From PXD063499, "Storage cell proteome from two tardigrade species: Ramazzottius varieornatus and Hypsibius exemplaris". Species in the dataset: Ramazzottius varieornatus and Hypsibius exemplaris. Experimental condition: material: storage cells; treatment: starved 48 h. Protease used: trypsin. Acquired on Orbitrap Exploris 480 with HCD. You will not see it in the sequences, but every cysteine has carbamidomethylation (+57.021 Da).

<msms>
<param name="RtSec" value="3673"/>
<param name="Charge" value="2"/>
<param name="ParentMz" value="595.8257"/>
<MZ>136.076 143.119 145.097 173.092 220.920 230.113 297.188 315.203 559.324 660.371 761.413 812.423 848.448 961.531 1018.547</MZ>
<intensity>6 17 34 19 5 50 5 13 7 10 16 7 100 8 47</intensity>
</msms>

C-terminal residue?
R, arginine.

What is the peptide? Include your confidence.
#1 TAGISTTDLVGR 99%

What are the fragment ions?
145.097 (a2); 173.092 (b2); 230.113 (b3); 559.324 (y5); 660.371 (y6); 761.413 (y7); 848.448 (y8); 961.531 (y9); 1018.547 (y10)

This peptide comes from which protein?
ethanolamine-phosphate cytidylyltransferase (RvY_06925-1, A0A1D1V098, Ramazzottius varieornatus), residues 142 to 153 (shared; other genes: 1).